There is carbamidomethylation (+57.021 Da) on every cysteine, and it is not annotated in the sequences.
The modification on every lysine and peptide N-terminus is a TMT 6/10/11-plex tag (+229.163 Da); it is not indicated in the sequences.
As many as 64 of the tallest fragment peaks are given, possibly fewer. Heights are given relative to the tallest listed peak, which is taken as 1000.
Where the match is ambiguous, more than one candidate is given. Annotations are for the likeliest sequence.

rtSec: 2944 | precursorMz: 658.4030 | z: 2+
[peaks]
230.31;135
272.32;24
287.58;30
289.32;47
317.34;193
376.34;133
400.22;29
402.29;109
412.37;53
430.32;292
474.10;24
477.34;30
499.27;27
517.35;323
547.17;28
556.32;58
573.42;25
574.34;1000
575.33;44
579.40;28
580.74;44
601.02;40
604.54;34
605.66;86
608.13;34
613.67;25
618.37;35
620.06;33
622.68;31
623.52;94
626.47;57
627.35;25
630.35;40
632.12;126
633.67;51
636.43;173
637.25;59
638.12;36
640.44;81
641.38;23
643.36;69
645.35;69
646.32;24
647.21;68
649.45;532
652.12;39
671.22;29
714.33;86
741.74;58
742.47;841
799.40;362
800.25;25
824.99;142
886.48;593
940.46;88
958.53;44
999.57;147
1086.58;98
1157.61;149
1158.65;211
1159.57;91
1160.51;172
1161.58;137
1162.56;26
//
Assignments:
376.34,y1
477.34,y2
645.35,y4
742.47,y5
799.40,y6
400.22,y6++
886.48,y7
999.57,y8
317.34,b1
430.32,b2
517.35,b3
940.46,b8
412.37,b2-H2O
499.27,b3-H2O
289.32,a1
402.29,a2
643.36,a5
574.34,y3 or b4
649.45,precursor-H2O++
646.32,y4 isotope
800.25,y6 isotope
Putative IDs:
1) SISGPAPTK (confidence 99%)
Error: +0.1 ppm
Intensity explained: 63%
Taxon: Mus musculus
Cleavage: one end was not made by the enzyme
Order not shown by the fragments: A6-P7

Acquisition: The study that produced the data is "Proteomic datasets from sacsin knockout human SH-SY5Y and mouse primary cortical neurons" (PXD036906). The material is from Mus musculus. Digestion enzyme: trypsin. Precursors were fragmented using CID. MS2 resolution: low (0.5 m/z tolerance).